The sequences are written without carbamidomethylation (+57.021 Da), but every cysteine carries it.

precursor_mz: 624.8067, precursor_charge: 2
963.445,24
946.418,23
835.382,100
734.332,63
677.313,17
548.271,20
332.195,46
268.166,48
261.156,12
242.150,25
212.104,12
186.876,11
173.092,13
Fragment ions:
- 261.156: y(2)
- 332.195: y(3)
- 548.271: y(5)
- 677.313: y(6)
- 734.332: y(7)
- 835.382: y(8)
- 963.445: y(9)
- 173.092: b(2)
- 946.418: y(9)-NH3
- 268.166: b(3)-H2O
- 242.150: IQ internal
Match: ATIQTGETDANK (99%)
Formula: C50H85N15O22
Precursor error: -0.4 ppm
Bond coverage: 8 of 11
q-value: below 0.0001
Protein's organism: Pseudomonas aeruginosa
Observed mass: 1247.599 Da
Stretches of unproven order: A1-T2, T8-D9, N11-K12

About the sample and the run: Derived from Pseudomonas aeruginosa PAO1. Experimental condition: material: cells; medium: M9 minimal medium; time: 16 h (mid-log phase). Digest: trypsin. The peptides were measured on Q Exactive.